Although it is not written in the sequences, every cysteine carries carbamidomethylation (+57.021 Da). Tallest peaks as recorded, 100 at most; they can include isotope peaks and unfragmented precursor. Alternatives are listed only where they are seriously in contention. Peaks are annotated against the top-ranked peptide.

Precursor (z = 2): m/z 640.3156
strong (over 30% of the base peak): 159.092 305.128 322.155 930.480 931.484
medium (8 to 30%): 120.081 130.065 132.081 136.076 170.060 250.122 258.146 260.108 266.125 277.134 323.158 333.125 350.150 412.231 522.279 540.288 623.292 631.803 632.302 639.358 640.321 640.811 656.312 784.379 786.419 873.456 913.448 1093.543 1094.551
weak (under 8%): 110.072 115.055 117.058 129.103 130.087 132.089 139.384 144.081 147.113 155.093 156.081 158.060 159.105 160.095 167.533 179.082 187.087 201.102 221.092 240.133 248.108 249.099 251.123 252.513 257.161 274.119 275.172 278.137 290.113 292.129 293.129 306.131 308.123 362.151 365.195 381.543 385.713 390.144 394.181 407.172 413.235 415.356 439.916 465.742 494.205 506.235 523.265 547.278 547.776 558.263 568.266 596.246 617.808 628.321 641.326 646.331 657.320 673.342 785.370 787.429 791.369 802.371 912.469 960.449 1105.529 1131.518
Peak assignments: 147.113 is y1 +K, 275.172 is y2 +Q, 412.231 is y3 +H, 540.288 is y4 +Q, 786.419 is y6 +FV, 873.456 is y7 +S, 930.480 is y8 +G, 465.742 is y8(2+), 1093.543 is y9 +Y, 547.278 is y9(2+), 350.150 is b2 +WY, 407.172 is b3 +G, 494.205 is b4 +S, 129.103 is y1-H2O, 130.087 is y1-NH3, 257.161 is y2-H2O, 258.146 is y2-NH3, 522.279 is y4-H2O, 523.265 is y4-NH3, 912.469 is y8-H2O, 913.448 is y8-NH3, 558.263 is b9-H2O(2+), 322.155 is a2, 631.803 is parent-NH3(2+), 221.092 is internal YG, 266.125 is internal QH, 274.119 is internal GSF-H2O, 290.113 is internal YGS-H2O, 292.129 is internal GSF, 308.123 is internal YGS, 365.195 is internal VQH, 394.181 is internal QHQ, 110.072 is imm. H, 120.081 is imm. F, 136.076 is imm. Y, 159.092 is imm. W, 160.095 is imm. W 13C, 323.158 is a2 13C, 413.235 is y3 13C, 547.776 is y9(2+) 13C, 632.302 is parent-NH3(2+) 13C, 931.484 is y8 13C, 1094.551 is y9 13C
Call: WYGSFVQHQK - very strong, 99%
PTMs: none
Elemental formula: C61H82N16O15
Monoisotopic mass: 1278.6146 Da
Precursor error: +1.6 ppm
Bond coverage: 8 of 9
Source protein: Zinc finger protein 621 (ZNF621, Q6ZSS3)
Residues: 330-339
Observed mass: 1278.617 Da

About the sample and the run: The specimen is from Homo sapiens. The proteins were cleaved with trypsin. Fragmentation was done with HCD.